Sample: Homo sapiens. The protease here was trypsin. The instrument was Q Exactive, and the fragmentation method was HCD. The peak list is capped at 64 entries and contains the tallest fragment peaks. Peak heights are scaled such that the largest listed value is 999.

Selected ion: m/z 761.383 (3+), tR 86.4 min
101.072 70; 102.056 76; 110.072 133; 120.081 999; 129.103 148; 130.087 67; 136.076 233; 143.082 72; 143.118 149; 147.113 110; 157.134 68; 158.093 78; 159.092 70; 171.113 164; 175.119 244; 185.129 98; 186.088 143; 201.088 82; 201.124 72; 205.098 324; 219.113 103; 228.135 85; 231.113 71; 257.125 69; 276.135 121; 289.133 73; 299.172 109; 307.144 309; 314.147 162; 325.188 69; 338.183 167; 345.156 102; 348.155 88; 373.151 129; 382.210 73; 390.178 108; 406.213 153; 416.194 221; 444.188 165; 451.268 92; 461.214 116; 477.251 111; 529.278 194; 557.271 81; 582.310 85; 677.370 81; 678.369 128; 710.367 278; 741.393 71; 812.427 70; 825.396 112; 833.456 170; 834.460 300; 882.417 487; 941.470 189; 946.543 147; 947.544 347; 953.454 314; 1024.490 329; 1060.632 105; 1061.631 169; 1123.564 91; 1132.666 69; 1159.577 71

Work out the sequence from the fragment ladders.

The precursor, m/z 761.383 with charge state 3+, has neutral mass 2281.127 Da.

y series, read from the C-terminus, starting from water plus a proton (19.018):
y1 175.119: +156.101 = R
y2 338.183: +163.064 = Y
y3 451.268: +113.085 = L/I
y4 582.310: +131.042 = M
y5 710.367: +128.057 = Q
y6 825.396: +115.029 = D
y7 882.417: +57.021 = G
y8 953.454: +71.037 = A
y9 1024.490: +71.036 = A
y10 1123.564: +99.074 = V
Spacing between the final y ion and MH+: 1158.57 = a gap that this step does not resolve

b ladder, read from the N-terminal end, beginning with a proton (1.007):
b? 741.393: +740.386 = a gap that this step does not resolve
b? 812.427: +71.034 = A
b? 941.470: +129.043 = E
b? 1159.577: +218.107 = a gap, perhaps A + F

Partial sequence: <740.386>AE<218.107>VAAGDQMLYR. Read L as L or I.

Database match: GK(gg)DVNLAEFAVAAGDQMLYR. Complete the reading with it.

Gap 740.386 -> GK(gg)DVNL (740.382)
Gap 218.107 -> FA (218.106)
Calculated mass 2281.116 Da; observed 2281.127 Da.

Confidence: firm, 99%
Assignments: 101.072 = imm Q; 102.056 = imm E; 120.081 = imm F; 136.076 = imm Y; 158.093 = y1-17; 175.119 = y1; 299.172 = internal NLA; 338.183 = y2; 348.155 = internal AEF; 451.268 = y3; 582.310 = y4; 710.367 = y5; 741.393 = b6; 812.427 = b7; 825.396 = y6; 882.417 = y7; 941.470 = b8; 953.454 = y8; 1024.490 = y9; 1123.564 = y10; 1159.577 = b10
Probably mixed in: FGANAILGVSLAVC(cam)K, 2+, precursor 760.42. Ions: 147.113 = y1; 205.098 = b2; 276.135 = b3; 307.144 = y2; 390.178 = b4; 406.213 = y3; 461.214 = b5; 477.251 = y4; 677.370 = y6; 833.456 = y8; 946.543 = y9